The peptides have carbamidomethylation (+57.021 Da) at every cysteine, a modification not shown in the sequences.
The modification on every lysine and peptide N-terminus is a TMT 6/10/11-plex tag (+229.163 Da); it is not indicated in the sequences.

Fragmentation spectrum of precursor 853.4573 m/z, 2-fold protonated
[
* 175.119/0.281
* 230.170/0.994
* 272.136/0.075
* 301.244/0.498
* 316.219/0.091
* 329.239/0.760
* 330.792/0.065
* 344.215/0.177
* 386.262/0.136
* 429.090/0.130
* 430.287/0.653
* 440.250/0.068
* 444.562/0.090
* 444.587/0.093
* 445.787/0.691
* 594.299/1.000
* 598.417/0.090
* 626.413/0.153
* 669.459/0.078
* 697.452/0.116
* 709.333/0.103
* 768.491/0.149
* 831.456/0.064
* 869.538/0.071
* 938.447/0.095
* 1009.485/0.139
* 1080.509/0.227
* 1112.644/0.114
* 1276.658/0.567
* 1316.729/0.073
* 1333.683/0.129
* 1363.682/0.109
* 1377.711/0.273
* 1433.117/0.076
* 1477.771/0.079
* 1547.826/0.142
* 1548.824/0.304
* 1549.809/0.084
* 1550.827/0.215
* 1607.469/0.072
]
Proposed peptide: VTPVAATQDGFTNR 99%
Calculated monoisotopic mass: 1704.8998 Da | Intensity explained: 70% | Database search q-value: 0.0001 | From protein: Secretogranin-3 (Scg3, P47868) | Residues: 233-246 | Organism: Rattus norvegicus | Order not shown by the fragments: P3-V4, G10-F11, T12-N13
Peak annotations:
175.119 → y1
230.170 → cleaved tag
272.136 → y2-17
301.244 → a1
329.239 → b1
430.287 → b2
594.299 → y5
598.417 → a4
626.413 → b4
669.459 → a5
697.452 → b5
709.333 → y6
768.491 → b6
869.538 → b7
938.447 → y8
1009.485 → y9
1080.509 → y10
1112.644 → b9
1276.658 → y12
1316.729 → b11
1377.711 → y13

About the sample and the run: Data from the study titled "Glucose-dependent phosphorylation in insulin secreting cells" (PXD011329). The specimen is from Rattus norvegicus. Sample conditions: strain: INS-1E; material: cell lysate; medium: Krebs-Ringer bicarbonate HEPES buffer; multiplexed conditions: high glucose 16.7 mM and low glucose 2.5 mM at 5, 30 and 60 min. Protein cleavage by trypsin. The peptides were measured on LTQ Orbitrap Elite.